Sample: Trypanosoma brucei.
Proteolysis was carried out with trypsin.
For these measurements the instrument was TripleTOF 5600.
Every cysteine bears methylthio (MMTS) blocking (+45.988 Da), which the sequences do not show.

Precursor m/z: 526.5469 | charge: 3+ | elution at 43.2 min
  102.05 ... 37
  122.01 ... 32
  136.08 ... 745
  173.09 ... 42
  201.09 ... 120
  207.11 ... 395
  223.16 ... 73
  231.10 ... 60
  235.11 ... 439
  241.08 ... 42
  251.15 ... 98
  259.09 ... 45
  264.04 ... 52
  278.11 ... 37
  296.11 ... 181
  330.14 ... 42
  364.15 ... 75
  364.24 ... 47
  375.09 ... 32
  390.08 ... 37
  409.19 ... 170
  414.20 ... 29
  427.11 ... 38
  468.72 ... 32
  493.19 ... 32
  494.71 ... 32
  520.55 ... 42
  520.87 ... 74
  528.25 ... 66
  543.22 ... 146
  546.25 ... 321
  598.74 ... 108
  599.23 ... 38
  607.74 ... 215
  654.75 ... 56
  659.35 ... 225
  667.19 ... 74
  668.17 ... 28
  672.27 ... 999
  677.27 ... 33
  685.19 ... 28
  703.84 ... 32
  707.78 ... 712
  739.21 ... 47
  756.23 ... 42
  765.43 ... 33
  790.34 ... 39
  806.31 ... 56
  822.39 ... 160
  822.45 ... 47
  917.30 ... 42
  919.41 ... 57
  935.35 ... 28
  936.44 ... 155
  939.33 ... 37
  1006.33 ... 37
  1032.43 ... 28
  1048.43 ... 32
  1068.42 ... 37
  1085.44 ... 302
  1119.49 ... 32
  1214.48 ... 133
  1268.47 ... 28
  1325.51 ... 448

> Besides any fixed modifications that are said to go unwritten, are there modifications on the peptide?
No, none.

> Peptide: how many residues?
12 amino acid residues.

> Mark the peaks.
ion	m/z
y2	296.11
y3	409.19
y4	546.25
y5	659.35
y6	822.39
y7	936.44
y7^2+	468.72
y8	1085.44
y8^2+	543.22
y9	1214.48
y9^2+	607.74
y10^2+	672.27
y11^2+	707.78
b2	235.11
b3	364.15
b4	493.19
b6	756.23
y4-H2O	528.25
y7-NH3	919.41
y8-NH3	1068.42
y9-H2O^2+	598.74
y9-NH3^2+	599.23
y10-H2O	1325.51
b6-NH3	739.21
a2	207.11
precursor-H2O^3+	520.55
precursor-NH3^3+	520.87
internal-AE-CO	173.09
internal-AE	201.09
internal-LH-CO	223.16
internal-EE-CO	231.10
internal-EE-H2O	241.08
internal-LH	251.15
internal-EE	259.09
internal-CN	264.04
internal-LHI	364.24
internal-CNY	427.11
immonium E	102.05
immonium Y	136.08

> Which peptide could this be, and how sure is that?
YAEECNYLHICK
Confidence: 0.99
Next best: none

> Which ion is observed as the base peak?
The ion y10^2+ gives the peak at m/z 672.27; it corresponds to the last 10 residues (EECNYLHICK), charge 2+.

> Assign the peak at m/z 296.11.
That peak, m/z 296.11, is y2: the last 2 residues (CK), charge 1+.

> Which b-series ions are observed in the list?
b2, b3, b4 and b6.